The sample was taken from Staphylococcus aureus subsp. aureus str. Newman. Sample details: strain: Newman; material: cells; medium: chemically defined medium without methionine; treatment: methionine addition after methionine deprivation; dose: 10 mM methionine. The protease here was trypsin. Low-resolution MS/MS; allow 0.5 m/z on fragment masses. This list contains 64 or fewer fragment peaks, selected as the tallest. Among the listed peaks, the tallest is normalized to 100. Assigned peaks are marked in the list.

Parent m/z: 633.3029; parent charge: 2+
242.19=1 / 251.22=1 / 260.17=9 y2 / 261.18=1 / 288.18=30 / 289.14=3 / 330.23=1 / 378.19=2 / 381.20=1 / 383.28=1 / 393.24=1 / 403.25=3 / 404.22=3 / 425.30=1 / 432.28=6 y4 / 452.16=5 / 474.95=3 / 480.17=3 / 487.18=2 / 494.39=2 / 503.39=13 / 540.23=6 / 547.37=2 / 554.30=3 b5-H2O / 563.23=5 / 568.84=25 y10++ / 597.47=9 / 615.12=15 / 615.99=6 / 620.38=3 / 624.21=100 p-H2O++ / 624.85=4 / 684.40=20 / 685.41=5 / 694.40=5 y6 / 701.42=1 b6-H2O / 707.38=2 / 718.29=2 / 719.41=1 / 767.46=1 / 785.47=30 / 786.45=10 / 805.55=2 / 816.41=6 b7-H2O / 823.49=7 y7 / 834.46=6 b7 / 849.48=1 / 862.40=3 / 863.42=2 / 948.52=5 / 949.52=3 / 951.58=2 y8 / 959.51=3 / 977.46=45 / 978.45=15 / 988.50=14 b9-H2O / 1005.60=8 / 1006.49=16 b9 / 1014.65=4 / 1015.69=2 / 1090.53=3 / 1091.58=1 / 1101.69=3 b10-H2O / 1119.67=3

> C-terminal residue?
Lysine (K)

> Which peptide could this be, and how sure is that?
* EGQKEFDGDIK (0.99)

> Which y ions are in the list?
y2, y4, y6, y7, y8 and y10.

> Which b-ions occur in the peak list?
b7 and b9.